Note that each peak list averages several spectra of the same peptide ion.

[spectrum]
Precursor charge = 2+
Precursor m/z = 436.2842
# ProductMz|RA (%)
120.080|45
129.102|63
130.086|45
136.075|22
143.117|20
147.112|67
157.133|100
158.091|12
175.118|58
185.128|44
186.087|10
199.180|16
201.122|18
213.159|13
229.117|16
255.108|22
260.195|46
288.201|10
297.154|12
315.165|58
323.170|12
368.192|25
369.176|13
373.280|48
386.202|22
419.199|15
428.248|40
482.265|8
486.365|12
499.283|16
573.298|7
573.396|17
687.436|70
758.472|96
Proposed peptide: IANSILIK, 99%
PTMs: none; Calculated monoisotopic mass: 870.5539 Da; Share of listed intensity explained: 76%; Bond coverage: 7 of 7; Protein match: Enolase (eno, P0A6P9); Position in protein: 335-342; Species: Escherichia coli; Residues the ladder does not order: none
Explained peaks:
m/z 157.13: a2
m/z 758.47: y7
m/z 687.44: y6
m/z 147.11: y1
m/z 129.10: y1-H2O
m/z 315.17: int(NSI)
m/z 373.28: y3
m/z 260.20: y2
m/z 130.09: y1-NH3
m/z 185.13: b2
m/z 428.25: int(NSIL)
m/z 368.19: b4-H2O
m/z 386.20: b4
m/z 201.12: int(SI)
m/z 573.40: y5
m/z 499.28: b5
m/z 369.18: b4-NH3
m/z 158.09: int(AN-CO)
m/z 486.37: y4
m/z 297.15: int(NSI-H2O)
m/z 186.09: int(AN)

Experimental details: The material is from Escherichia coli. Fragmentation: HCD.